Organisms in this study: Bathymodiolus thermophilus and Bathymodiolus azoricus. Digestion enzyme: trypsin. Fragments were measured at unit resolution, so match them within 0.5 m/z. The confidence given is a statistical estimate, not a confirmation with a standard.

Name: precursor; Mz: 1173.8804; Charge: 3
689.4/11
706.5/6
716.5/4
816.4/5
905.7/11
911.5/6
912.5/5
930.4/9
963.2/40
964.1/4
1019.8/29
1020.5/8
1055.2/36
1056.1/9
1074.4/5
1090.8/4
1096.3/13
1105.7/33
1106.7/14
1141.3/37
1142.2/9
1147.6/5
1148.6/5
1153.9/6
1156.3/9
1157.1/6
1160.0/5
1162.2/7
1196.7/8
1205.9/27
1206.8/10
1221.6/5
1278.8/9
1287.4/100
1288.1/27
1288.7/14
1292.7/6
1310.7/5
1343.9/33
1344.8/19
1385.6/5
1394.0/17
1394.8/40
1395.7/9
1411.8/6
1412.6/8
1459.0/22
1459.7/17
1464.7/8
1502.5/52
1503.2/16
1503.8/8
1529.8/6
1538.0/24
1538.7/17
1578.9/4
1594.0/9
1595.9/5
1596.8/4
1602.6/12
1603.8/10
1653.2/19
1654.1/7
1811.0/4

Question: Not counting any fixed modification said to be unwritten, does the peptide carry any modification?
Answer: No.

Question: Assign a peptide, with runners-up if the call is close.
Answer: TNTEASETIYEATAIDNNAVTYTLEDGNQKDK
Reliability: 99%

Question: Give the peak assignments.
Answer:
| m/z | ion |
|---|---|
| 689.4 | y6 |
| 816.4 | b8-H2O |
| 905.7 | y16^2+ |
| 930.4 | b9-NH3 |
| 963.2 | y17^2+ |
| 1019.8 | y18^2+ |
| 1055.2 | y19^2+ or b20^2+ |
| 1105.7 | y20^2+ or b21^2+ |
| 1141.3 | y21^2+ |
| 1147.6 | y10 |
| 1196.7 | y22-H2O^2+ |
| 1205.9 | y22^2+ |
| 1221.6 | b11-H2O |
| 1287.4 | y23^2+ |
| 1343.9 | y24^2+ |
| 1394.0 | y25^2+ |
| 1459.0 | y26^2+ |
| 1464.7 | b14-H2O |
| 1502.5 | y27^2+ |
| 1538.0 | y28^2+ |
| 1595.9 | b15 |
| 1596.8 | b15 13C |
| 1602.6 | y29^2+ |
| 1653.2 | y30^2+ |

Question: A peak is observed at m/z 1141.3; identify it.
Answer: The peak at m/z 1141.3 is y21^2+: the last 21 residues (ATAIDNNAVTYTLEDGNQKDK), charge 2+.